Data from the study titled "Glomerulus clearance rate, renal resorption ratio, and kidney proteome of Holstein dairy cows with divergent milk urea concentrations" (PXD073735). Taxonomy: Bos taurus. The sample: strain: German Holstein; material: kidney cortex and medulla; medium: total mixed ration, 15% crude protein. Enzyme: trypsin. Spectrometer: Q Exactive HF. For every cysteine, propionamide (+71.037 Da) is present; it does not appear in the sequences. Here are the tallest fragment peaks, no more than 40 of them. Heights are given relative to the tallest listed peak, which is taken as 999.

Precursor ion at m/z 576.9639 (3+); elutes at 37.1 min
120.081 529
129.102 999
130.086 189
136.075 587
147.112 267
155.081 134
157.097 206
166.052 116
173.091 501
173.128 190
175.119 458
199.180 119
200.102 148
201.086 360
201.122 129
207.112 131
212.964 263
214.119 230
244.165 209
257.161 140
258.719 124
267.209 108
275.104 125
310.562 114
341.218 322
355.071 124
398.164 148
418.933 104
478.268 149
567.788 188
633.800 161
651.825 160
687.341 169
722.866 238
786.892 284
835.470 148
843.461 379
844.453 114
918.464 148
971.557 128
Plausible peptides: {"GVGAAADSEKPEIDTLR": "very strong"}
Mods: none | Mass error: +0.5 ppm | Intensity explained: 36% | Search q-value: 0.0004 | Protein: Poly (ADP-ribose) polymerase family, member 9 (PARP9, Q08DN9) | Position in protein: 6-22 | Measured neutral mass: 1727.870 Da | Order not fixed by the main ion series: G1-V2, D7-E9, P11-L16
Assignments:
129.10 a2
157.10 b2
175.12 y1
200.10 GAA internal
214.12 b3
651.83 y11^2
687.34 y12^2
722.87 y13^2
786.89 y15^2
843.46 y7
971.56 y8